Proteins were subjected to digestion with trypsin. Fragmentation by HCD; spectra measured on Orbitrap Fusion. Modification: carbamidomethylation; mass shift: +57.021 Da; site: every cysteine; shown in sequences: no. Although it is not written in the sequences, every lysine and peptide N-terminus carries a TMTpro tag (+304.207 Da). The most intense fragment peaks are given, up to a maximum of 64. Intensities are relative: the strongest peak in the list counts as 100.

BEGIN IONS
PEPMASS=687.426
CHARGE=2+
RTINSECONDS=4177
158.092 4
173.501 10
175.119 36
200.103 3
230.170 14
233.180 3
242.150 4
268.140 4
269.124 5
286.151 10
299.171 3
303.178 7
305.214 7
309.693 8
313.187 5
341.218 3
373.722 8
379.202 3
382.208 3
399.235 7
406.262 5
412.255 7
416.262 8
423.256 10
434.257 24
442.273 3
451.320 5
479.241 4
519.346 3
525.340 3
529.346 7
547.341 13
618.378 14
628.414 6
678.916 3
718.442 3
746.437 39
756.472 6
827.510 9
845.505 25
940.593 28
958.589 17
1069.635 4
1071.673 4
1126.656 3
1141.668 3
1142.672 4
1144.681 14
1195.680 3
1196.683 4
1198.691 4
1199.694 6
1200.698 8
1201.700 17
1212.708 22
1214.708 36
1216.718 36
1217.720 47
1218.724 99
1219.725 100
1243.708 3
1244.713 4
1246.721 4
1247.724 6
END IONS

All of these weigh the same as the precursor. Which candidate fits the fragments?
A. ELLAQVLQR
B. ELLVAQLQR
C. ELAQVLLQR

C fits best.

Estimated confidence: 99%
Fragment annotation:
ion	m/z
b4+	746.44
y1+	175.12
y8+	940.59
b5+	845.51
b1+	434.26
b6+	958.59
b3+	618.38
b2+	547.34
y2-NH3+	286.15
y7+	827.51
y3+	416.26
int. LAQV	412.26
y4+	529.35
y3-NH3+	399.24
whole tag	305.21
y2+	303.18
y5+	628.41
y6+	756.47
int. LAQ	313.19
a1+	406.26
y1-NH3+	158.09
b7+	1071.67
int. QVL	341.22
parent-NH3++	678.92
a2+	519.35
int. AQV	299.17
a4+	718.44